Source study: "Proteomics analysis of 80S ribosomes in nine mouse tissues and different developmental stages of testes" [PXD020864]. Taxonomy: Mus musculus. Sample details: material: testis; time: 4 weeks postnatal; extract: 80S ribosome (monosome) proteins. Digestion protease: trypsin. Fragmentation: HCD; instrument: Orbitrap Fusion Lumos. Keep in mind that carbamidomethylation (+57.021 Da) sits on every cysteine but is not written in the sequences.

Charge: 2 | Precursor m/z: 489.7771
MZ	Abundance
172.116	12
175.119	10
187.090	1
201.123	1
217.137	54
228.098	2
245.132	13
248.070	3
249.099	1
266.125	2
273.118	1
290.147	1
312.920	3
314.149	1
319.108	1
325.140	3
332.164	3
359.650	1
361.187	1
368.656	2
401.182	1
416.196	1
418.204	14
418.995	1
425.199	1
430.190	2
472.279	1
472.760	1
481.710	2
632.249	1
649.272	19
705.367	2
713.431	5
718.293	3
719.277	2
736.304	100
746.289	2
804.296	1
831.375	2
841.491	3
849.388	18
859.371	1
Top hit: HQTVQLPR [high]
Modified residues: none | Chemical formula: C42H71N15O12 | Explained intensity: 7% | Backbone bonds with an ion: 3 of 7 | Protein match: Polypyrimidine tract-binding protein 2 (Ptbp2, Q91Z31) | Position in protein: 412-419 | Order taken from the database: T3-P7
Peak labels: [(175.12, "y1"), (249.10, "b2-NH3"), (266.13, "b2"), (713.43, "y6"), (841.49, "y7")]